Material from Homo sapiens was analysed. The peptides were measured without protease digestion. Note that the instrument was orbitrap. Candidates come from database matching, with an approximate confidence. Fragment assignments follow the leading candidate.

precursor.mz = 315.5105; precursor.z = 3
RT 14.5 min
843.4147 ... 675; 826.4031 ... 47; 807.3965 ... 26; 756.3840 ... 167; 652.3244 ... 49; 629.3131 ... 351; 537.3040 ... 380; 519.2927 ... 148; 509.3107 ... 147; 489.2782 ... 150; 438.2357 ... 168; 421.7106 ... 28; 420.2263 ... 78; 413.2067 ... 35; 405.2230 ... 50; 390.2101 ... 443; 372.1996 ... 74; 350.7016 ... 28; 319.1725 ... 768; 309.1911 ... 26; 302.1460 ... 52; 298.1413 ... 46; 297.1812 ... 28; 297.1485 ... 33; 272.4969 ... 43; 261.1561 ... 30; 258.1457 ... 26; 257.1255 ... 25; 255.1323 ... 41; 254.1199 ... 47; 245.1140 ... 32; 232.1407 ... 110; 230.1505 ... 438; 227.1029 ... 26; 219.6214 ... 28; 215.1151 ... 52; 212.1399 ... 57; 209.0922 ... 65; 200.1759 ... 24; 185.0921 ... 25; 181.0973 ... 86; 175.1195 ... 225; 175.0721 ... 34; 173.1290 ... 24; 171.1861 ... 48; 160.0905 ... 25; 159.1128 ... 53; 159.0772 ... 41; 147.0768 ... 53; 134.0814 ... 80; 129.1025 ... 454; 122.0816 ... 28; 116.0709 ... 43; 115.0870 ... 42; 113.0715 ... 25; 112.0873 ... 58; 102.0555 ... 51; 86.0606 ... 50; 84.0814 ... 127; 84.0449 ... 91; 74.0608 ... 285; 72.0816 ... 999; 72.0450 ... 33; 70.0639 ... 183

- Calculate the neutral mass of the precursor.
  943.510 Da. Working: subtract the proton mass 1.00728 from the m/z, then multiply by 3.

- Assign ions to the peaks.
  m/z 175.1195: y1 +R
m/z 232.1407: y2 +G
m/z 319.1725: y3 +S
m/z 160.0905: y3++
m/z 390.2101: y4 +A
m/z 489.2782: y5 +V
m/z 309.1911: y6++ +K
m/z 272.4969: y8+++ +PT
m/z 227.1029: b2 +EP
m/z 215.1151: y2-NH3
m/z 302.1460: y3-NH3
m/z 372.1996: y4-H2O
m/z 209.0922: b2-H2O
m/z 438.2357: b4-H2O
m/z 219.6214: b4-H2O++
m/z 537.3040: b5-H2O
m/z 102.0555: a1
m/z 159.0772: int. AS
m/z 212.1399: int. TK-H2O
m/z 230.1505: int. TK
m/z 258.1457: int. VAS
m/z 70.0639: Imm-P
m/z 72.0816: Imm-V
m/z 74.0608: Imm-T
m/z 84.0449: Imm-E-H2O
m/z 84.0814: Imm-K-NH3
m/z 112.0873: Imm-R-NH3

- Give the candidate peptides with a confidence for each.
  EPTKVASGR, 99%